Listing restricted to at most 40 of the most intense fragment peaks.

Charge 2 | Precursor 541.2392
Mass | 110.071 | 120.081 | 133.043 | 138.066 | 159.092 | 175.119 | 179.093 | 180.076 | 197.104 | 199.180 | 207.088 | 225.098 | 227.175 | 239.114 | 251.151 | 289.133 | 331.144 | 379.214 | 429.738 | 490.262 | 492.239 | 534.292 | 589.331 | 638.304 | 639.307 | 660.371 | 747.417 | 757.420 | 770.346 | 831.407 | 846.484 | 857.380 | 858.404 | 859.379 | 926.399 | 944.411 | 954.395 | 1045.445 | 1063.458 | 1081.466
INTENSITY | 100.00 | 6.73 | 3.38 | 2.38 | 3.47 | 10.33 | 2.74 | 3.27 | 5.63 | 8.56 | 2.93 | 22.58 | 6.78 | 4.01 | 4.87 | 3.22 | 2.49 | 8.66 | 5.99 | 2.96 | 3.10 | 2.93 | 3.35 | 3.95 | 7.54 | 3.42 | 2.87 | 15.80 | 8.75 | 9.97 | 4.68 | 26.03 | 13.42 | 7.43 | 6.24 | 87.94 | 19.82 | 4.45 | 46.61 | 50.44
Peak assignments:
175.12 y1 +R
492.24 y3 +WM
639.31 y4 +F
770.35 y5 +M
857.38 y6 +S
944.41 y7 +S
225.10 b2 +HS
289.13 y2-NH3
926.40 y7-H2O
207.09 b2-H2O
197.10 a2
1081.47 precursor
110.07 immonium H
120.08 immonium F
159.09 immonium W
Proposed peptide: HSSMFWMR [0.99]
Mods: none; Elemental formula: C48H68N14O11S2; Theoretical neutral mass: 1080.4633 Da; Precursor error: +0.5 ppm; Cleavages seen: 6 of 7; Protein match: Protein arginine N-methyltransferase 5 (PRMT5, O14744); Location: 147-154; Measured neutral mass: 1080.464 Da

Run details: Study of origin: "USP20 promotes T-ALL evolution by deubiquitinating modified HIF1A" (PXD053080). This one is from Homo sapiens. Experimental condition: material: cell lysate immunoprecipitate; genotype: USP20-Flag overexpression; treatment: anti-Flag (USP20-Flag) pull-down. Proteolysis: trypsin. Measured on Orbitrap Exploris 480. Where isotope peaks gave a fragment's charge, it was converted to its singly charged m/z.